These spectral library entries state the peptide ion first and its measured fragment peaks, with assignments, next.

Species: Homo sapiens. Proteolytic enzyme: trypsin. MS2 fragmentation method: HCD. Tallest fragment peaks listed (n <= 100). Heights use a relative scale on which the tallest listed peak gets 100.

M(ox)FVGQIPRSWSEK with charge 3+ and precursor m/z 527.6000
101.070 3 Q immonium
102.054 4 E immonium
102.513 3
103.182 4
118.897 3
120.080 16 F immonium
129.102 22 y1-18
130.065 4
130.086 12 y1-17
140.078 4
141.003 4
147.113 29 y1
148.042 4
148.075 4
158.096 3
159.091 7 W immonium
168.535 4
175.085 11
186.087 14 internal-GQ
194.481 4
203.118 29
219.149 8
231.112 6 b2-64
242.150 11 internal-QI
257.129 6
267.116 57 a2
276.155 8 y2
281.782 4
285.155 15 internal-VGQ
295.112 15 b2
302.187 13
330.180 8 b3-64
363.187 7 y3
394.177 14 b3
419.708 3
439.215 4
445.226 15 y7(2+)
477.568 4
481.924 4
500.599 4
501.779 10 y8(2+)
506.268 90 prec-64(3+)
506.667 4
521.931 14 prec-17(3+)
529.785 4
546.768 4
559.564 4
565.808 7 y9(2+)
577.811 4
585.316 4 y10-18(2+)
585.801 4 y10-17(2+)
586.316 6
594.312 100 y10(2+)
610.795 5
619.812 4
621.334 4
624.910 4
635.346 10
643.846 68 y11(2+)
648.849 13
665.329 6
685.854 7
686.359 12
708.859 4 y12-17(2+)
717.374 15 y12(2+)
717.891 17
722.370 47
724.877 4
725.865 4
825.808 4
884.485 4
889.453 40 y7
1002.560 4
1016.968 4
1041.544 9
1072.770 4
1141.652 4
1187.654 7
1197.647 6
1296.693 6
1522.015 4
1523.536 4
1559.947 4
P(correct): 0.99

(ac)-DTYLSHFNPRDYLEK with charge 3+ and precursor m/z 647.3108
103.890 6
110.071 20 H immonium
116.878 6
120.080 12 F immonium
126.092 6
127.501 7
129.102 32 y1-18
130.049 26 a1
130.086 23 y1-17
136.076 63 Y immonium
147.113 43 y1
153.065 9
165.203 6
165.726 6
171.076 23
174.742 7
213.087 14
215.066 9
225.098 21 internal-SH
231.098 50 a2
237.125 8
241.082 35 b2-18
245.319 7
249.159 10
258.146 20 y2-18
259.092 62 b2
276.155 18 y2
283.671 7
376.151 11
385.812 8
389.859 7
404.147 28 b3-18
422.160 17 b3
506.934 8
534.086 7
561.621 18
565.782 7
591.309 11 y9(2+)
594.972 15
641.655 11
643.333 12
659.828 41 y10(2+)
678.470 7
694.361 13
703.347 100 y11(2+)
748.364 13
751.403 12
754.025 11
759.887 85 y12(2+)
776.370 13
813.243 8
832.924 17
833.418 21
841.423 86 y13(2+)
845.794 7
883.950 11
892.464 11
897.434 21
906.451 8
937.897 8
949.820 8
1034.546 12
1103.314 7
1103.563 8
1181.632 14
1182.630 15
1190.280 8
1227.781 8
P(correct): 0.99

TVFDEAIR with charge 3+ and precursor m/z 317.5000
110.060 1
116.072 1
120.074 1
120.081 19 F immonium
144.605 2 y2(2+)
156.113 5
157.134 2 internal-AI-28
158.093 5 y1-17
166.965 2
173.114 2
173.129 52 a2
173.143 2
175.119 51 y1
180.124 6 y3(2+)
183.113 1 b2-18
185.130 2 internal-AI
196.966 2
199.072 2
201.106 2
201.124 42 b2
212.986 2
213.993 21
216.098 1
219.150 1
230.995 2
231.984 1
232.003 10
235.108 3 internal-FD-28
242.000 12
245.078 2 internal-DE
250.629 6
255.991 38
263.103 10 internal-FD
271.014 3
271.177 6 y2-17
272.023 9
284.010 2
286.147 1
288.204 100 y2
289.025 9
299.995 2
300.146 16
310.106 2
324.204 1
342.214 2 y3-17
346.128 2
348.193 7 b3
359.241 50 y3
362.172 2 internal-VFD
371.175 2
387.294 1
392.146 6 internal-FDE
399.168 2
402.679 2
402.724 1
427.185 2
445.194 2
463.220 12 b4
464.217 2
470.273 2 y4-18
475.184 2
488.284 7 y4
546.262 2
574.253 5 b5-18
592.258 3 b5
603.313 6 y5
842.668 1
842.861 2
869.849 1
938.757 2
P(correct): 0.90

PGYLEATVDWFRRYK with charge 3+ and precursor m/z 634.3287
101.071 3
102.055 4 E immonium
110.071 5
120.081 10 F immonium
127.086 9 a2
129.102 7 y1-18
130.086 7 y1-17
133.085 3
136.076 20 Y immonium
145.049 3
147.113 10 y1
155.081 31 b2
169.134 2
185.164 9
192.320 2
199.182 6
200.141 2
200.791 2
203.122 5
213.161 4
216.212 2
221.092 2 internal-GY
243.134 2 internal-LE
249.161 4
259.095 2
259.178 2
318.144 25 b3
359.753 2
403.234 4 a4
414.223 3
431.230 6 b4
478.264 14 y6(2+)
560.276 3 b5
575.115 2
585.322 2
591.629 8
607.320 4
616.300 2
618.326 2
621.318 3
622.251 2
625.334 4
628.338 4
628.995 3
651.612 2
652.125 2
658.116 2
666.312 2
667.359 10
667.615 6
669.723 2
671.356 23 y10(2+)
671.848 12
675.380 4
678.892 2
679.630 3
682.875 4
695.630 5
695.888 2
696.141 5
696.389 3
703.403 4
707.714 2
711.642 2
725.435 2
727.369 7 y11-17(2+)
728.379 7
735.878 49 y11(2+)
736.898 4
739.420 5
739.667 7
783.397 2
783.914 5 y12-17(2+)
784.406 4
792.420 45 y12(2+)
803.777 2
804.423 4
809.445 3
809.917 4
810.417 8
822.408 2
838.412 15
850.776 2
851.456 4
865.950 3
871.144 2
873.954 33 y13(2+)
887.425 2
893.464 3 y14-18(2+)
893.954 11 y14-17(2+)
895.438 2
902.462 100 y14(2+)
903.478 5
903.902 3
910.165 4
910.484 10
910.833 5
918.801 2
947.504 5
948.521 2
P(correct): 0.99